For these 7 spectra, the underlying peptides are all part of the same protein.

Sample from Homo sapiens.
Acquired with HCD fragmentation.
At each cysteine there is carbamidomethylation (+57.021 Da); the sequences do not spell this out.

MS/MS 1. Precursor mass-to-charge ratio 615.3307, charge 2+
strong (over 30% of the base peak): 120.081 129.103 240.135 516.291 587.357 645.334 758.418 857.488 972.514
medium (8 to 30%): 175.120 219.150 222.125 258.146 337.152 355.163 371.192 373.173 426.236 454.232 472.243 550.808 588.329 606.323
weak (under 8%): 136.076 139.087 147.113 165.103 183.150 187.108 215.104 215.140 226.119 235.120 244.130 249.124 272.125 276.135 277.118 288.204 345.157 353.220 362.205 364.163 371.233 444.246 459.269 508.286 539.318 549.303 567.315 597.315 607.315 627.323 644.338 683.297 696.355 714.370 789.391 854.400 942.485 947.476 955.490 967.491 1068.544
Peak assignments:
758.418,y7
645.334,y6
972.514,y9
516.291,y5
240.135,b2-H2O
857.488,y8
355.163,b3-H2O
606.323,p-H2O++
454.232,b4-H2O
373.173,b3
258.146,b2
550.808,y10++
472.243,b4
175.120,y1
567.315,b5-H2O
459.269,y4
444.246,a4
714.370,b6
696.355,b6-H2O
187.108,internal DV-CO
627.323,y6-H2O
215.104,internal DV
288.204,y2
244.130,internal KD
955.490,y9-NH3
Rank 1: EKDVLEGGNLR
Assignment confidence: 99%
Next best: none in contention

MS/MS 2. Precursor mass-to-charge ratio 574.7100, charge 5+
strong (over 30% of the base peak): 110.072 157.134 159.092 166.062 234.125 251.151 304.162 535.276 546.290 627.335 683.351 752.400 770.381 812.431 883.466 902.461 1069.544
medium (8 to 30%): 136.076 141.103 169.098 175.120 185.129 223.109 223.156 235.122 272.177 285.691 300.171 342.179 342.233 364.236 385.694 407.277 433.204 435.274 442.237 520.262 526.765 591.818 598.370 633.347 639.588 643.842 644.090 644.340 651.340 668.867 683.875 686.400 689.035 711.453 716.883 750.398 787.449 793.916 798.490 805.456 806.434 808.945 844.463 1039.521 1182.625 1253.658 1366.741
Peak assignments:
770.381,y6
157.134,a2
251.151,internal IH
883.466,y7
159.092,Imm-W
110.072,Imm-H
812.431,y21+++
535.276,y8++
1069.544,y8
627.335,y10++
752.400,b14++
683.351,y5
546.290,y4
304.162,y2
435.274,b4
185.129,b2
442.237,y7++
591.818,y9++
385.694,y6++
651.340,y16+++
223.156,internal IH-CO
364.236,internal LIH
342.179,y5++
175.120,y1
1253.658,y10
433.204,y3
808.945,b15++
1182.625,y9
272.177,internal LW-CO
844.463,b16++
407.277,a4
526.765,y8-NH3++
141.103,internal PA-CO
689.035,y17+++
716.883,b13++
300.171,internal LW
787.449,b8-H2O
1366.741,y11
805.456,b8
686.400,b7-H2O
235.122,internal HP
683.875,y11++
169.098,internal PA
Rank 1: ALIHPATTLEDRNALALWLSHLEER
Assignment confidence: 90%
Next best: none in contention

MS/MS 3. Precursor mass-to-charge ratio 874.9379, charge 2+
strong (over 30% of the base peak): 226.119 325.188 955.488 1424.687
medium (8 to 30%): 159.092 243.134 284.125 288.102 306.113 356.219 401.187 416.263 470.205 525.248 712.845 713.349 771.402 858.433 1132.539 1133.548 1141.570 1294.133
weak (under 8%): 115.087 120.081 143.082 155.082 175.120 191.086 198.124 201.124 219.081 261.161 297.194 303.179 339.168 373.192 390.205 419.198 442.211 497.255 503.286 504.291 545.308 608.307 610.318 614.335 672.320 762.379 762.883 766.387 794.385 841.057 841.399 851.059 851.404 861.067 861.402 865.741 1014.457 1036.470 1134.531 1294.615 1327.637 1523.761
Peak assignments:
226.119,b2
1424.687,y13
955.488,y9
325.188,b3
1141.570,y10
713.349,y13++ isotope
712.845,y13++
771.402,y7
284.125,internal PGE
159.092,Imm-W
470.205,internal PGEW
243.134,internal EL
858.433,y8
416.263,y4
1523.761,y14
762.883,y14++ isotope
198.124,a2
762.379,y14++
608.307,b6
794.385,b7
175.120,y1
303.179,y3
297.194,a3
1327.637,y12
766.387,a7
545.308,y5
155.082,internal PG
Rank 1: PQVPGEWPSPEELGAR
Assignment confidence: 99%
Next best: none in contention

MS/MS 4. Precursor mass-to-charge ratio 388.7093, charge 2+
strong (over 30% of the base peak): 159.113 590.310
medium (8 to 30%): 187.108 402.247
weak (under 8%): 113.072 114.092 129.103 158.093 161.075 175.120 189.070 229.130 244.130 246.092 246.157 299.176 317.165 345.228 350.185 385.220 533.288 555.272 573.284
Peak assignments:
590.310,y6
159.113,a2
402.247,y4
187.108,b2
244.130,b3
533.288,y5
175.120,y1
573.284,y6-NH3
229.130,y2-NH3
246.092,internal GMG
246.157,y2
161.075,internal GM-CO
189.070,internal GM
385.220,y4-NH3
345.228,y3
158.093,y1-NH3
Rank 1: SVGMGVAR
Assignment confidence: 99%
Next best: none in contention

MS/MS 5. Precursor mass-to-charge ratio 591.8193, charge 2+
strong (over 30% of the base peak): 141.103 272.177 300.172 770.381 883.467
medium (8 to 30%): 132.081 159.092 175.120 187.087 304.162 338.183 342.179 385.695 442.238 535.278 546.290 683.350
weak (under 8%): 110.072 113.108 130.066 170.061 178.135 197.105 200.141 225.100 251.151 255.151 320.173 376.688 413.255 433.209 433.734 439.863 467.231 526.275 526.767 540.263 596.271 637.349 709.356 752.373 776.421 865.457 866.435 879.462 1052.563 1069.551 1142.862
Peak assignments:
883.467,y7
770.381,y6
300.172,b2
272.177,a2
683.350,y5
304.162,y2
546.290,y4
342.179,y5++
385.695,y6++
442.238,y7++
535.278,y8++
175.120,y1
159.092,Imm-W
338.183,internal LSH
526.767,y8-NH3++
433.209,y3
225.100,internal SH
1069.551,y8
110.072,Imm-H
865.457,y7-H2O
866.435,y7-NH3
752.373,y6-H2O
637.349,b5
320.173,internal LSH-H2O
251.151,internal HL
413.255,b3
526.275,y8-H2O++
197.105,internal SH-CO
376.688,y6-H2O++
Rank 1: LWLSHLEER
Assignment confidence: 99%
Next best: none in contention

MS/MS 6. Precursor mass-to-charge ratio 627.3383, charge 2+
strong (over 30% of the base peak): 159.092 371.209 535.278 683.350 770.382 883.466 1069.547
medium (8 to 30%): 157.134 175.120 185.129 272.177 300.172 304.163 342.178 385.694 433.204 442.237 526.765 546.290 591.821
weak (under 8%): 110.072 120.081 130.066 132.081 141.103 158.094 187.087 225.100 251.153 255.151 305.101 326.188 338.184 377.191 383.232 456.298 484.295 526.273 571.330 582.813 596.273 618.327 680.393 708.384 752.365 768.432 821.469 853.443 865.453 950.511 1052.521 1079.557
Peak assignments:
770.382,y6
159.092,Imm-W
883.466,y7
535.278,y8++
1069.547,y8
371.209,b3
683.350,y5
304.163,y2
157.134,a2
272.177,internal LW-CO
546.290,y4
526.765,y8-NH3++
175.120,y1
442.237,y7++
385.694,y6++
300.172,internal LW
185.129,b2
342.178,y5++
591.821,y9++
433.204,y3
484.295,b4
752.365,y6-H2O
821.469,b7
950.511,b8
708.384,b6
225.100,internal SH
526.273,y8-H2O++
338.184,internal LSH
571.330,b5
158.094,y1-NH3
1052.521,y8-NH3
865.453,y7-H2O
618.327,p-H2O++
110.072,Imm-H
1079.557,b9
680.393,a6
582.813,y9-H2O++
456.298,a4
251.153,internal HL
Rank 1: ALWLSHLEER
Assignment confidence: 99%
Next best: none in contention

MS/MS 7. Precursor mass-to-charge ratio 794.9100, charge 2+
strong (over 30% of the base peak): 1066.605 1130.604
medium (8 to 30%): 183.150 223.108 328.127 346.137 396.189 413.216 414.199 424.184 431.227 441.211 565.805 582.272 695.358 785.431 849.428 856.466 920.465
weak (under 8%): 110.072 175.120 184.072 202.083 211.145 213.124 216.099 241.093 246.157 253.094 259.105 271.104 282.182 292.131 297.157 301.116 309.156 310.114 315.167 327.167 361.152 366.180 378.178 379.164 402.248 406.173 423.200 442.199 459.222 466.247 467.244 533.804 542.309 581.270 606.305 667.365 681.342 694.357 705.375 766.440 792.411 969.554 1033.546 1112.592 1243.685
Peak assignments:
1130.604,y12
1066.605,y12-CH4SO
849.428,y9
920.465,y10
328.127,b4-H2O
565.805,y12++
441.211,b5-H2O
346.137,b4
785.431,y9-CH4SO
431.227,a5
183.150,internal LP-CO
856.466,y10-CH4SO
606.305,y6
459.222,b5
211.145,internal LP
442.199,b5-NH3
705.375,y7
792.411,y8
184.072,internal SN-H2O
282.182,internal PIA
1033.546,y11
202.083,internal SN
259.105,b3
402.248,y4
533.804,y12-CH4SO++
246.157,y2
216.099,internal AGS
542.309,y6-CH4SO
297.157,internal NSL-H2O
1243.685,y13
969.554,y11-CH4SO
175.120,y1
315.167,internal NSL
1112.592,y12-H2O
241.093,b3-H2O
Rank 1: GSNSLPIAGSVGM[+15.9949]GVAR
Assignment confidence: 99%
Next best: none in contention

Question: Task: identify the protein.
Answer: Protein Smaug homolog 2 (SAMD4B, Q5PRF9).

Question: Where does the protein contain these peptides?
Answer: ALIHPATTLEDRNALALWLSHLEER (129-153), ALWLSHLEER (144-153), LWLSHLEER (145-153), PQVPGEWPSPEELGAR (244-259), EKDVLEGGNLR (367-377), GSNSLPIAGSVGMGVAR (554-570), SVGMGVAR (563-570).

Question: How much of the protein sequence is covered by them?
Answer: The coverage comes to 69 of 694 residues, or 10%.